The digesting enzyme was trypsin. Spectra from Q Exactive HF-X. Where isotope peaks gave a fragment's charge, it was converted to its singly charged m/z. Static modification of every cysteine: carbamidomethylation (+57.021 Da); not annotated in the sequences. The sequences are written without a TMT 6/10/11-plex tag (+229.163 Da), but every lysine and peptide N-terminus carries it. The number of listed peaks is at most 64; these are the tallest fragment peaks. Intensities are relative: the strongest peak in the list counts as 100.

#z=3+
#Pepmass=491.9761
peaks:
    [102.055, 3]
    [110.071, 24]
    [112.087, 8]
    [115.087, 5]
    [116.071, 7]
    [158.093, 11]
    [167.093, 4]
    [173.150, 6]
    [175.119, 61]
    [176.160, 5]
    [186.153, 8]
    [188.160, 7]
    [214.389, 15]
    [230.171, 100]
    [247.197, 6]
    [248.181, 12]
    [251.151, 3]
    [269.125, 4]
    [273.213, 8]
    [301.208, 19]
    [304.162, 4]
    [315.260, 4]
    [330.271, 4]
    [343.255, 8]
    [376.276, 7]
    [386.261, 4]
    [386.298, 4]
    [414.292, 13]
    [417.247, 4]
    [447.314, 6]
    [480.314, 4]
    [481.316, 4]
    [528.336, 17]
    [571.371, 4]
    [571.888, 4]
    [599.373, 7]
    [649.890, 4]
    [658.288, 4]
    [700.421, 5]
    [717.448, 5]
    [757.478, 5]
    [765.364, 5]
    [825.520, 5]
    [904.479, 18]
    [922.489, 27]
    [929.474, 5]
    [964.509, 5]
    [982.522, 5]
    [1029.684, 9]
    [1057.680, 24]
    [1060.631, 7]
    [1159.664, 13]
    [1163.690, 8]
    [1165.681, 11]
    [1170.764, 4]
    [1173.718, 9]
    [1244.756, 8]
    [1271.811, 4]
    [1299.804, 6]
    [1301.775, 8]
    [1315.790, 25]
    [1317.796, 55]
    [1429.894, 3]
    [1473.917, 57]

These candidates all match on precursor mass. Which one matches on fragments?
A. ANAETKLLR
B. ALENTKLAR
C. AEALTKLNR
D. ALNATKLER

D = ALNATKLER.

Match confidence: 0.99
Labelled peaks:
* 102.055 = immonium E
* 112.087 = immonium R-17
* 158.093 = y1-17
* 175.119 = y1
* 230.171 = intact tag
* 273.213 = a1
* 301.208 = b1
* 304.162 = y2
* 386.298 = a2
* 414.292 = b2
* 417.247 = y3
* 528.336 = b3
* 599.373 = b4
* 700.421 = b5
* 757.478 = y4-17
* 1029.684 = a6
* 1057.680 = b6
* 1060.631 = y7
* 1170.764 = b7
* 1173.718 = y8
* 1271.811 = a8
* 1299.804 = b8
* 1473.917 = parent